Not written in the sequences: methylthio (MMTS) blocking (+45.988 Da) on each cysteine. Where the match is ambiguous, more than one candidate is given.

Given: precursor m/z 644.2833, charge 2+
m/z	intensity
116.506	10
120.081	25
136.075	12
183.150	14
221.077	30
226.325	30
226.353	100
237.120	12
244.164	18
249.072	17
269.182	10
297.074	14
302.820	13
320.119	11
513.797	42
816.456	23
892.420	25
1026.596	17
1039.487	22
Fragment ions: 221.08: a2+, 120.08: immonium F, 892.42: y8+, 1039.49: y9+, 244.16: y2+, 249.07: b2+
Ranking:
1) VCFGDFPTMPK: 0.90
PTMs: only the fixed ones; Elemental formula: C58H86N12O15S3; Calculated mass: 1286.5498 Da; Explained intensity: 31%; Bond coverage: 3 of 10; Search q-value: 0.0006; From protein: Zinc phosphodiesterase ELAC protein 2 (ELAC2, Q9BQ52); Residues: 752-762; Neutral mass: 1286.552 Da

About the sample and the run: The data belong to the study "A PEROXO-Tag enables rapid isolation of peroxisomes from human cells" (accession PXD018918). Sample from Homo sapiens. Experimental condition: strain: HEK293T; material: whole-cell lysate; extract: none (whole-cell digest); pool: Control-PEROXO and HA-PEROXO cells combined, high pH fractionated. Peptides were produced with trypsin as the protease. MS/MS acquired on Q Exactive HF-X.